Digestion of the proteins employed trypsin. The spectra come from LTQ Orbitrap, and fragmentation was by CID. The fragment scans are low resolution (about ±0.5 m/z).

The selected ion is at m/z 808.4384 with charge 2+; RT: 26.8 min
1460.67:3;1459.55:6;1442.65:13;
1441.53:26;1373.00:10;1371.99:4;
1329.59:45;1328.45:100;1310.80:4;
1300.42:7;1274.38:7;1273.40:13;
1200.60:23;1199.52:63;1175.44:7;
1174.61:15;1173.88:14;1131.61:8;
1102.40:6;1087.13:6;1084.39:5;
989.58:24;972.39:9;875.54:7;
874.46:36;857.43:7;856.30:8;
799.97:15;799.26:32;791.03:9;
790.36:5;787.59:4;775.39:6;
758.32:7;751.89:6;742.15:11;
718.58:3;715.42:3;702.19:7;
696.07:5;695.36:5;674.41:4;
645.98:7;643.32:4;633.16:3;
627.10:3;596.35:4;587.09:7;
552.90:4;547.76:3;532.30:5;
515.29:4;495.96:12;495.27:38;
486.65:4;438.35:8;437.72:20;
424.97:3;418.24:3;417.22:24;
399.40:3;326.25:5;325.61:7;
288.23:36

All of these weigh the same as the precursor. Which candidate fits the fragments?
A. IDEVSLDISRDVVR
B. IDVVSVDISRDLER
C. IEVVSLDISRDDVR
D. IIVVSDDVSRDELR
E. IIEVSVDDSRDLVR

Answer: D

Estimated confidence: very high, 99%
Marked peaks:
1328.45: b(12)+
1199.52: b(11)+
1329.59: b(12)+ M+1
495.27: y(8)++
288.23: y(2)+
874.46: y(7)+
799.26: p-H2O++
1441.53: b(13)+
417.22: y(3)+
989.58: y(8)+
1200.60: b(11)+ M+1
437.72: y(7)++
1174.61: y(10)-NH3+
1442.65: b(13)+ M+1
1273.40: y(11)-NH3+
742.15: b(7)+
972.39: y(8)-NH3+
856.30: y(7)-H2O+
1175.44: y(10)-NH3+ M+1
645.98: y(11)++
875.54: y(7)+ M+1
758.32: y(6)-NH3+
1274.38: y(11)-NH3+ M+1
775.39: y(6)+
751.89: y(13)++
532.30: y(4)+
695.36: y(12)++
1084.39: b(10)+
326.25: b(3)+
596.35: y(10)++
515.29: y(4)-NH3+
552.90: y(9)++
418.24: y(3)+ M+1